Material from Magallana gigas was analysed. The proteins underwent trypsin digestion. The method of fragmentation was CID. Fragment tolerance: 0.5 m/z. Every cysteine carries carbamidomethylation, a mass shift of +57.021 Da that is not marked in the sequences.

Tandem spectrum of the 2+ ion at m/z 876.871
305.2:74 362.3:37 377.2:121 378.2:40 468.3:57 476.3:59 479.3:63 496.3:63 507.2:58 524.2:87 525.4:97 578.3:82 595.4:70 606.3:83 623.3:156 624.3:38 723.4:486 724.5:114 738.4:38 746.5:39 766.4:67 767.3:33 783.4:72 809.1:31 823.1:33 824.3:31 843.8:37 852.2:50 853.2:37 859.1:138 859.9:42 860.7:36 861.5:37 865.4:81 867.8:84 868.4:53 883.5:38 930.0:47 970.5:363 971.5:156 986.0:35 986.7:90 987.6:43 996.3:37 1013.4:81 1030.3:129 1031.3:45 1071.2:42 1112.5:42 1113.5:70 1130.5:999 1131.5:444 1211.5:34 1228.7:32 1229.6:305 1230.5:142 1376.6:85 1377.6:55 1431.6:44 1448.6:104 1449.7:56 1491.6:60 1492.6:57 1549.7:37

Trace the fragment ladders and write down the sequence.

The precursor at m/z 876.871, charge 2+, has a neutral mass of 1751.727 Da.

Reading from the C-terminal end, the y series starts at water plus a proton (19.018):
y ion 305.2: +286.2 = a gap, not read here
y ion 468.3: +163.1 = Y
y ion 525.4: +57.1 = G
y ion 723.4: +198.0 = possibly P + T, or V + V (order not shown)
y ion 883.5: +160.1 = C(+57.02)
y ion 970.5: +87.0 = S
y ion 1130.5: +160.0 = C(+57.02)
y ion 1229.6: +99.1 = V
y ion 1376.6: +147.0 = F
y ion 1491.6: +115.0 = D
Between the last y ion and the whole peptide (MH+): 261.1 = possibly C(+57.02) + T, or F + N, or M(+15.99) + N (order not shown)

b ladder as read from the N-terminus, with a proton (1.007) as the base:
b ion 377.2: +376.2 = a gap, not read here
b ion 524.2: +147.0 = F
b ion 623.3: +99.1 = V
b ion 783.4: +160.1 = C(+57.02)
b ion 1030.3: +246.9 = possibly C(+57.02) + S (order not shown)
b ion 1228.7: +198.4 = possibly P + T, or V + V (order not shown)
b ion 1448.6: +219.9 = possibly G + Y (order not shown)
b ion 1549.7: +101.1 = T
From the final b ion to the full peptide (MH+, water subtracted): 185.0 = possibly A + N, or G + K/Q (order not shown)

Sequence with mass gaps: <261.1>DFVCSC<198.4>GYT<185.0>.

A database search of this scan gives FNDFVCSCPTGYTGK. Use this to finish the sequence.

FN accounts for the 261.1 gap (calc. 261.111).
PT accounts for the 198.4 gap (calc. 198.100).
GK accounts for the 185.0 gap (calc. 185.116).
Peptide mass: 1751.728 Da (calculated).

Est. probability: 0.99
Peak assignments: y(3) at 305.2, y(4) at 468.3, y(5) at 525.4, y(7) at 723.4, y(7)^2+ at 362.3, y(8) at 883.5, y(9) at 970.5, y(10) at 1130.5, y(11) at 1229.6, y(12) at 1376.6, y(13) at 1491.6, y(13)^2+ at 746.5, b(3) at 377.2, b(4) at 524.2, b(5) at 623.3, b(6) at 783.4, b(8) at 1030.3, b(10) at 1228.7, b(12) at 1448.6, b(13) at 1549.7, y(8)-H2O at 865.4, y(10)-H2O at 1112.5, y(10)-NH3 at 1113.5, b(4)-NH3 at 507.2, b(5)-NH3 at 606.3, b(6)-NH3 at 766.4, b(8)-NH3 at 1013.4, b(12)-NH3 at 1431.6, a(4) at 496.3, a(5) at 595.4, parent-H2O^2+ at 867.8, b(3) iso1 at 378.2, b(5) iso1 at 624.3, y(7) iso1 at 724.5, b(6)-NH3 iso1 at 767.3, y(9) iso1 at 971.5, b(8) iso1 at 1031.3, y(10) iso1 at 1131.5, y(11) iso1 at 1230.5, y(12) iso1 at 1377.6, b(12) iso1 at 1449.7, y(13) iso1 at 1492.6